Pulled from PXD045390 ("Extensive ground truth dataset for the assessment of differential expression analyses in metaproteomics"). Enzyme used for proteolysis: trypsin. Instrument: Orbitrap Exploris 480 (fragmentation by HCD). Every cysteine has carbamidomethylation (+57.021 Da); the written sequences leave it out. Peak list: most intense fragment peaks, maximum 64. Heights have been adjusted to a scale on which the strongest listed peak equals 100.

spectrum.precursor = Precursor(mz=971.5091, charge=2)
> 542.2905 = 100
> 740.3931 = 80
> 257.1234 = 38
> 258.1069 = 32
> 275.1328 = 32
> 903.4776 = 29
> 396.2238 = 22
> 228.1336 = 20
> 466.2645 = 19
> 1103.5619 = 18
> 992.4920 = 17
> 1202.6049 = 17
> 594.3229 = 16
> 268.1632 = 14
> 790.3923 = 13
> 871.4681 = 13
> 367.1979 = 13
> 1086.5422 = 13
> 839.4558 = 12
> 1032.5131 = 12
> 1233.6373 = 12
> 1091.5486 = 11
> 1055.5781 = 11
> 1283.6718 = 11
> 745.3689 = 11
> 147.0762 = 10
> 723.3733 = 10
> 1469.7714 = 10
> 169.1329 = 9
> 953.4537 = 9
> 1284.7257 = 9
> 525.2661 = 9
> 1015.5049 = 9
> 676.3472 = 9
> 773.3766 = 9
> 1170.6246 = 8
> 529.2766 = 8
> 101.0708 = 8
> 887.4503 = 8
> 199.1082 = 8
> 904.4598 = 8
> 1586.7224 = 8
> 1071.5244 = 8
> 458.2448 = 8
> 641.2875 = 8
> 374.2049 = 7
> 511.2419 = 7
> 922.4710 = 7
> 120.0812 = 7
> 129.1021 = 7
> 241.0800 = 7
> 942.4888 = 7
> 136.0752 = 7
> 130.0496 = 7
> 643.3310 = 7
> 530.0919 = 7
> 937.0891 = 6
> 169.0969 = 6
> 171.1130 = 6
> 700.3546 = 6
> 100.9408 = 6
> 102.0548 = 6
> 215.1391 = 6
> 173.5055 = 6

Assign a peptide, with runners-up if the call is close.
ALMAAAFNIEAVPTPAVQQ (confidence 99%)

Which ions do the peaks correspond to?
[(101.0708, "imm Q"), (102.0548, "imm E"), (120.0812, "imm F"), (130.0496, "y1-NH3+"), (147.0762, "y1+"), (169.0969, "int(PA)"), (171.1130, "int(AV)"), (199.1082, "int(PT)"), (228.1336, "int(NI)"), (257.1234, "y2-H2O+"), (258.1069, "y2-NH3+"), (268.1632, "int(AVP)"), (275.1328, "y2+"), (367.1979, "int(PTPA)"), (374.2049, "y3+"), (396.2238, "int(PAVQ)"), (458.2448, "b5+"), (466.2645, "int(PTPAV)"), (525.2661, "y5-NH3+"), (529.2766, "b6+"), (542.2905, "y5+"), (594.3229, "int(PTPAVQ)"), (643.3310, "y6+"), (676.3472, "b7+"), (723.3733, "y7-NH3+"), (740.3931, "y7+"), (773.3766, "b8-NH3+"), (790.3923, "b8+"), (839.4558, "y8+"), (903.4776, "b9+"), (1015.5049, "b10-NH3+"), (1032.5131, "b10+"), (1086.5422, "b11-NH3+"), (1103.5619, "b11+"), (1202.6049, "b12+")]